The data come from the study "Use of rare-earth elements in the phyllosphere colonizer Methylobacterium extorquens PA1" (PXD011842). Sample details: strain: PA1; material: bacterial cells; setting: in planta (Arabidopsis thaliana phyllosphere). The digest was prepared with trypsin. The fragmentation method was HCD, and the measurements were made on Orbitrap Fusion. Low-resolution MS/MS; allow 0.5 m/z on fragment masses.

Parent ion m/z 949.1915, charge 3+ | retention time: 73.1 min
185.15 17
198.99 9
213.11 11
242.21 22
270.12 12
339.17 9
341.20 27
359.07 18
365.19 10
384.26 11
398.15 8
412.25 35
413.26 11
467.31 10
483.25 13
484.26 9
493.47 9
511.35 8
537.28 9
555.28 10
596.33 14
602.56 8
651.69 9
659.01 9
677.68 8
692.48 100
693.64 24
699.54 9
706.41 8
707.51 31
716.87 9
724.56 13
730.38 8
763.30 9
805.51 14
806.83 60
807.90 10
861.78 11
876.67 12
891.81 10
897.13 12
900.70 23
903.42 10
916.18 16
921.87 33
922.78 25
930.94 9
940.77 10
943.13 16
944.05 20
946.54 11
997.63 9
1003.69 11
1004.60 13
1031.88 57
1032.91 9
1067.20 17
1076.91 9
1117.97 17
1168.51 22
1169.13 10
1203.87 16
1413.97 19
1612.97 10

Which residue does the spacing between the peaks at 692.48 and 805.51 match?
The spacing of 113.03 matches leucine or isoleucine (L/I), whose residue mass is 113.08.

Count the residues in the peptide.
Number of residues: 27.

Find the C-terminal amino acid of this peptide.
R (arginine).

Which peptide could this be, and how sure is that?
{"VLQAVTTAGYTEPTPIQAQAIPHVLAR": "99%"}

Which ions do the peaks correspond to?
y3 = 359.07 | y6 = 692.48 | y7 = 805.51 | y8 = 876.67 | y11 = 1203.87 | y11++ = 602.56 | y12++ = 659.01 | y13 = 1413.97 | y13++ = 707.51 | y15++ = 806.83 | y19++ = 1031.88 | y20++ = 1067.20 | y21++ = 1117.97 | y22++ = 1168.51 | b2 = 213.11 | b3 = 341.20 | b4 = 412.25 | b5 = 511.35 | b14++ = 716.87 | a2 = 185.15 | y17++ or b18++ = 921.87 | y9 or b10 = 1004.60 | b4 isotope = 413.26 | y6 isotope = 693.64

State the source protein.
DEAD-box ATP-dependent RNA helicase RhpA (KEC54_22425, A0AAX3WCS8), residues 12 to 38 (shared; other genes: 1).

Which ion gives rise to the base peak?
The ion observed at m/z 692.48 is y6. It represents the last 6 residues (PHVLAR), charge 1+.